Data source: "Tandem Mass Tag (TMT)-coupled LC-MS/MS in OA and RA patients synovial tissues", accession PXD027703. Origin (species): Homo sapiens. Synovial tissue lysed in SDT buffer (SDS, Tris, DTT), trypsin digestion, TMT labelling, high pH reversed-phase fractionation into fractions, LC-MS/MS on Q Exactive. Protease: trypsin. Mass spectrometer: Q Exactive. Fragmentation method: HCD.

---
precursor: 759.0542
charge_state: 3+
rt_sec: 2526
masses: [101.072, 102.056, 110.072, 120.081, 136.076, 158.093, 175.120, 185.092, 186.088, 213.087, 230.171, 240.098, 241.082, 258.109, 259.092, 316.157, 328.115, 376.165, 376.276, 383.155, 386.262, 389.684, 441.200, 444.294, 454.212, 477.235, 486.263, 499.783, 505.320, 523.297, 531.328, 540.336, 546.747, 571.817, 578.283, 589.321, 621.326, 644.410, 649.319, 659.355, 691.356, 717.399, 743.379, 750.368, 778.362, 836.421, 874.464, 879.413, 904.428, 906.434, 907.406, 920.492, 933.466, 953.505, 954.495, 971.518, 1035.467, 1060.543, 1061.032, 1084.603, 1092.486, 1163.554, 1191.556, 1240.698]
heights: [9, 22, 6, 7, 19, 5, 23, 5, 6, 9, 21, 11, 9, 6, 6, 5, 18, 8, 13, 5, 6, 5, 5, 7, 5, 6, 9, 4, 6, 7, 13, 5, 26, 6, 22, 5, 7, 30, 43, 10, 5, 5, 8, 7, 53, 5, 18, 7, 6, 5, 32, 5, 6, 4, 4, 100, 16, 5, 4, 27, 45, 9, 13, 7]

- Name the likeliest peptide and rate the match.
  (+229.16)-SC(+57.02)TAEEQGVLPDDLSGVIR (0.99)

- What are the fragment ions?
  y9	971.518
b5	778.362
b8	1092.486
b4	649.319
b6	907.406
y6	644.410
y10	1084.603
y1	175.120
b3	578.283
immonium E	102.056
whole tag	230.171
internal PDD	328.115
y8	874.464
b7	1035.467
y5	531.328
b9	1191.556
internal EQ-H2O	240.098
a9	1163.554
internal PD	213.087
immonium Q	101.072
y9(2+)	486.263
internal EE-H2O	241.082
a5	750.368
a4	621.326
a6	879.413
y12	1240.698
y4	444.294
internal EQ	258.109
b2	477.235
internal QG	186.088
internal EE	259.092
y1-NH3	158.093
internal LPDD	441.200
internal PD-CO	185.092
y9-H2O	953.505
y9-NH3	954.495

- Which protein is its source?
  Guanine nucleotide-binding protein G(i) subunit alpha-2 (GNAI2, P04899), residues 111 to 129.